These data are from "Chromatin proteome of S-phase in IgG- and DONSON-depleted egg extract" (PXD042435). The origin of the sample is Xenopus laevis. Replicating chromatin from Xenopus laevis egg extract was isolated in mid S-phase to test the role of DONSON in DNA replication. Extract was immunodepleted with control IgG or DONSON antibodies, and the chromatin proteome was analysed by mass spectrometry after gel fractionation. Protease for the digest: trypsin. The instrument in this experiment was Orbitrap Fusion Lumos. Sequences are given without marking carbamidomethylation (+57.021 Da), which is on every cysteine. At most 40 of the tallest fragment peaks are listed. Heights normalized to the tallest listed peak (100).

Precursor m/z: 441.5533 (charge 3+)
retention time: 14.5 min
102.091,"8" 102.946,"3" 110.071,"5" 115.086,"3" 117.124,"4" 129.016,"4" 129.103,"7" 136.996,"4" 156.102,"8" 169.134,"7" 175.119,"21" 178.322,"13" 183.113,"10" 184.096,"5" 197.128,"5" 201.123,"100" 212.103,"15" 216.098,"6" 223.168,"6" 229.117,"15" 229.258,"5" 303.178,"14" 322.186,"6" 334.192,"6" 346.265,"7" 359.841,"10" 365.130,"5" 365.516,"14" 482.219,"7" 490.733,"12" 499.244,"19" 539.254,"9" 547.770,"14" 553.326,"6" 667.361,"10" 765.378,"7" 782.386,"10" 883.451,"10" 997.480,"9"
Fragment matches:
- y1+, 175.119
- y2+, 303.178
- y4+, 553.326
- y5+, 667.361
- y5++, 334.192
- y6+, 782.386
- y7+, 883.451
- y8+, 997.480
- y8++, 499.244
- y9++, 547.770
- y9+++, 365.516
- b2+, 229.117
- y6-NH3+, 765.378
- y8-NH3++, 490.733
- y9-NH3++, 539.254
- a2+, 201.123
- PN internal, 212.103
- NT internal, 216.098
- imm(H), 110.071
Top candidate: DLPNTDNIHQR
ID confidence: 99%
Other possibilities: none in contention
Mods: none
Formula: C54H87N19O20
Precursor error: +0.4 ppm
Backbone bonds with an ion: 8 of 10
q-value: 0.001
Observed mass: 1321.638 Da
Order taken from the database: D1-L2, I8-H9